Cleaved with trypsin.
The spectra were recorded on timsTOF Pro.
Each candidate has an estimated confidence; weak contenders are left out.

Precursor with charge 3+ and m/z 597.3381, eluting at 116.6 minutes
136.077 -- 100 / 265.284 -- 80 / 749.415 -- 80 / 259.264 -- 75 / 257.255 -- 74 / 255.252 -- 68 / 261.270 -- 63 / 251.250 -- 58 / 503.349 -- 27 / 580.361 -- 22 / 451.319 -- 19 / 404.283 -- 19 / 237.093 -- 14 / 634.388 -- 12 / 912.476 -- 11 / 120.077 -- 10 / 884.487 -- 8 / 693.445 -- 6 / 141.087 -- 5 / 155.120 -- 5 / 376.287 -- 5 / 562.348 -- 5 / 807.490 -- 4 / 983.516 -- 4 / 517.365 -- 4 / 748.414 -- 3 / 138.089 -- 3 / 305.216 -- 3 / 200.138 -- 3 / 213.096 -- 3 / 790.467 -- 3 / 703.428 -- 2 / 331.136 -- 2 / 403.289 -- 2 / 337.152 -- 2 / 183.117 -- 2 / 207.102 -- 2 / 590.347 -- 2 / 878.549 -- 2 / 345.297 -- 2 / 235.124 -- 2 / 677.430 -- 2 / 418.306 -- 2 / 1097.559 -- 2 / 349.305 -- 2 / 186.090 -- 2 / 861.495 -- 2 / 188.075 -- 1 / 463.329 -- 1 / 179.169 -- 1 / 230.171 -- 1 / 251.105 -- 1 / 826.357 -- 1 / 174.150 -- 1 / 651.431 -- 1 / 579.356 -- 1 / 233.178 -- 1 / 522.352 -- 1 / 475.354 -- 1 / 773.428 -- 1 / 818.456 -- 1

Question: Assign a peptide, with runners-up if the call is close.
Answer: (+304.21)-VVMDYANLEK(+304.21)
ID confidence: 99%

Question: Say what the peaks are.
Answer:
ion	m/z
immonium Y	136.077
tag ion	305.216
a1	376.287
b1	404.283
y1	451.319
a2	475.354
b2	503.349
y2-H2O	562.348
y2	580.361
b3	634.388
y3	693.445
b4	749.415
y4-NH3	790.467
y4	807.490
y5-NH3	861.495
a5	884.487
b5	912.476
b6	983.516
b7	1097.559

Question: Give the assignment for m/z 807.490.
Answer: m/z: 807.490 | Ion: y4 | Description: the last 4 residues (NLEK), charge 1+

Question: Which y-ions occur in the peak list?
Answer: y1, y2, y3 and y4.

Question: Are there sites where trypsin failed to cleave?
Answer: No site was missed.